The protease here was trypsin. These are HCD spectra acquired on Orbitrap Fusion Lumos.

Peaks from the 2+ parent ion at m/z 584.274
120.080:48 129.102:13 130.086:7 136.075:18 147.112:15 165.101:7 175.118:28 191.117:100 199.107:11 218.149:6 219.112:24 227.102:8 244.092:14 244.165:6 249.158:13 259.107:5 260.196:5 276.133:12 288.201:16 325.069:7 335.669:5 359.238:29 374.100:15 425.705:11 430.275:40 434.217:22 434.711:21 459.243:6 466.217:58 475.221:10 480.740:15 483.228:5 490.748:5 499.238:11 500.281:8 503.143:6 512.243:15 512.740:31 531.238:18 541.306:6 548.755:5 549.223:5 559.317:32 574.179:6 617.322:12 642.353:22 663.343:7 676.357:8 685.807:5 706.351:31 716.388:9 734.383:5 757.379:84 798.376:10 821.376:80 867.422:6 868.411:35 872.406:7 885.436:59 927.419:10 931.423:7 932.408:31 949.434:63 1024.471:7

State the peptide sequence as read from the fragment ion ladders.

The precursor has m/z 584.274 and charge 2+, which gives a neutral mass of 1166.533 Da.

From the C-terminus, the y series, with water plus one proton (19.018) as its origin:
y1 175.118: +156.100 = R
y2 288.201: +113.083 = L/I
y3 359.238: +71.037 = A
y4 430.275: +71.037 = A
y5 559.317: +129.042 = E
y6 706.351: +147.034 = M(+15.99)
y7 821.376: +115.025 = D
y8 949.434: +128.058 = Q
Taking the last y ion from MH+ leaves 218.11 = tentatively A + F, order unknown

These steps get as far as <gap 218.11>QDM(+15.99)EAALR, leaving the gaps open. L stands for leucine or isoleucine, which have the same mass.

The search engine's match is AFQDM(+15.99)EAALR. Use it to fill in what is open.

The gap of 218.11 is AF, calculated 218.106.
Its calculated mass is 1166.539 Da, and the precursor gives 1166.533.

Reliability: 99%
What each peak is: a_2 (191.117), y_7-CH4SO (757.379), y_7 (821.376), y_8 (949.434), y_8-CH4SO (885.436), y_8-H2O 2+ (466.217), imm. F (120.080), y_4 (430.275), y_5 (559.317), y_8-NH3 (932.408), y_6 (706.351), y_3 (359.238), y_1 (175.118), b_2 (219.112), y_6-CH4SO (642.353), y_2 (288.201), int QD (244.092), int FQ (276.133), y_8 2+ (475.221), y_8-H2O (931.423), y_5-H2O (541.306), y_9 2+ (548.755)